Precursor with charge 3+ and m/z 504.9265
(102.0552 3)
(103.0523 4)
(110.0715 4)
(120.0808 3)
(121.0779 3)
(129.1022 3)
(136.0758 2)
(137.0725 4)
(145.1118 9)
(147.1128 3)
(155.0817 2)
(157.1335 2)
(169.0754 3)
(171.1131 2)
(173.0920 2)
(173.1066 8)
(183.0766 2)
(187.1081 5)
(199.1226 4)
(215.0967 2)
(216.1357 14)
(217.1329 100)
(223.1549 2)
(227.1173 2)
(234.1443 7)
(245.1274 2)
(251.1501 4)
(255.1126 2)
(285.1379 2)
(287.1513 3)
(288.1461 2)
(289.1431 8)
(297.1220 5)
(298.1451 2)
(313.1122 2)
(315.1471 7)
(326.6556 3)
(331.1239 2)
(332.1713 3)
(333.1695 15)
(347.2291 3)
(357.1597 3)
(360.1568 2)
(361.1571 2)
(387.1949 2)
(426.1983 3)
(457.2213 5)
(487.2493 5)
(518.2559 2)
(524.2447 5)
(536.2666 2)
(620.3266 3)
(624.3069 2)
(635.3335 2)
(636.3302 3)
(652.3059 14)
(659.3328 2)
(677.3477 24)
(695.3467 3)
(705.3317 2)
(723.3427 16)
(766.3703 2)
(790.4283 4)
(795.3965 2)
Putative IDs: {"HLASDAGAIGDGTISK": "99%"}
Formula: C63H105N19O24
Calculated monoisotopic mass: 1511.7580 Da
Precursor mass error: -0.2 ppm
Explained intensity: 35%
Cleavages seen: 10 of 15
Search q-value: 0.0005
Residues the ladder does not order: H1-L2, A3-D5, D11-T13
Interpreted peaks: 677.3477 y7, 723.3427 b8, 652.3059 b7, 216.1357 y2-H2O, 289.1431 b6-H2O²⁺, 234.1443 y2, 524.2447 b5, 790.4283 y8, 251.1501 b2, 110.0715 imm(H), 129.1022 y1-H2O, 695.3467 a8, 620.3266 y6, 347.2291 y3, 326.6556 b7²⁺, 147.1128 y1, 331.1239 internal SDAG, 298.1451 b6²⁺, 223.1549 a2, 659.3328 y7-H2O, 624.3069 a7, 705.3317 b8-H2O

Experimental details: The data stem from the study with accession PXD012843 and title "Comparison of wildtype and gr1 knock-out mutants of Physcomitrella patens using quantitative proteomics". The sample is from Physcomitrium patens. Experimental condition: material: protonema; treatment: high light; time: 1 h; mixed genotypes: wild type background (plastid roGFP2 sensor line) and gr1 knockout. The proteins underwent trypsin digestion. Data were collected with HCD fragmentation on Q Exactive.